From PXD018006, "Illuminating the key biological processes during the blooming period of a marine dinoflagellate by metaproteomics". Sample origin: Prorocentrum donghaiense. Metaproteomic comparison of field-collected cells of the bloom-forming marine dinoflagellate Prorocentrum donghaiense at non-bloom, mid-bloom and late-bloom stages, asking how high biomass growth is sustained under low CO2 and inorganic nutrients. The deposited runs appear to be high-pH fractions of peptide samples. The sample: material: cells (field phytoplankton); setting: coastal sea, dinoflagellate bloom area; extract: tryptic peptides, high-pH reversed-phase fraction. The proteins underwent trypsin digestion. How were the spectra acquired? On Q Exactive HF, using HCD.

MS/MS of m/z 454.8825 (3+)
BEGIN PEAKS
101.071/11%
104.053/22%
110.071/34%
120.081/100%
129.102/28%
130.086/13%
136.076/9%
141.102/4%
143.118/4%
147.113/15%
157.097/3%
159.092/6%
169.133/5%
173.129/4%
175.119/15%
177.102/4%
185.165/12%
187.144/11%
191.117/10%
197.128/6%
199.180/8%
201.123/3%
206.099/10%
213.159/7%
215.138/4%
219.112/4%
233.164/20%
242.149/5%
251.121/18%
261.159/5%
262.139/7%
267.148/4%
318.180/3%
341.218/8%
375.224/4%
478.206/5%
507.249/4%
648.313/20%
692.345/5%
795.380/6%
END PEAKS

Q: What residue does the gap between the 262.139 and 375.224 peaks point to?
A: The gap is 113.085, which matches leucine or isoleucine (L/I), residue mass 113.084.

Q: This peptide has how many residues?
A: 11 amino acid residues.

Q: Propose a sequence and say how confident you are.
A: MFAPSHWMLDK
Assignment confidence: high, 99%

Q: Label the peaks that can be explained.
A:
mz,ion
104.05,immonium M
110.07,immonium H
120.08,immonium F
129.10,y(1)-18
130.09,y(1)-17
147.11,y(1)
159.09,immonium W
191.12,internal-FA-28
219.11,internal-FA
251.12,a(2)
262.14,y(2)
375.22,y(3)
507.25,y(8)^2
692.35,y(5)

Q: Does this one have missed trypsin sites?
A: No, none.

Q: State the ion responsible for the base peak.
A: The signal at m/z 120.081 corresponds to immonium F, namely the immonium ion of phenylalanine.